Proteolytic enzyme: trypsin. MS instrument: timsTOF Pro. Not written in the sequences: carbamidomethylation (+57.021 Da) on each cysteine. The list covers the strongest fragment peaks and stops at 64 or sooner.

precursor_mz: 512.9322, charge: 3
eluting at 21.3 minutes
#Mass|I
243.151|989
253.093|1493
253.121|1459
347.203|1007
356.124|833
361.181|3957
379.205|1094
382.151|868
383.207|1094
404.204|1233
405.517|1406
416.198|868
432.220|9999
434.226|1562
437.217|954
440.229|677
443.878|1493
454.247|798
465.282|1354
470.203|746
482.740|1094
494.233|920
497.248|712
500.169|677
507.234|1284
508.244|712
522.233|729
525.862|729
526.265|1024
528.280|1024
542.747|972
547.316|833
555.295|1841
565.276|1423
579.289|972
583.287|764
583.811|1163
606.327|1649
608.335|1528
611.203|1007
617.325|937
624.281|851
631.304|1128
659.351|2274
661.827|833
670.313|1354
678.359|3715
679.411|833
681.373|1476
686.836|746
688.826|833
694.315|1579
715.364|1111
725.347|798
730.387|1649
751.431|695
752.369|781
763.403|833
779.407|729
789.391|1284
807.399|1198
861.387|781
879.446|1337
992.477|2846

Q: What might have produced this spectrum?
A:
* LQHDLAEANIAGER: 99%

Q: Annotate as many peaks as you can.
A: [(361.181, "y3"), (379.205, "b3"), (404.204, "b7++"), (432.220, "y4"), (437.217, "int(HDLA)"), (494.233, "b4"), (528.280, "y5-NH3"), (617.325, "b12++"), (659.351, "y6"), (678.359, "b6"), (730.387, "y7"), (779.407, "a7"), (789.391, "b7-H2O"), (807.399, "b7"), (992.477, "b9")]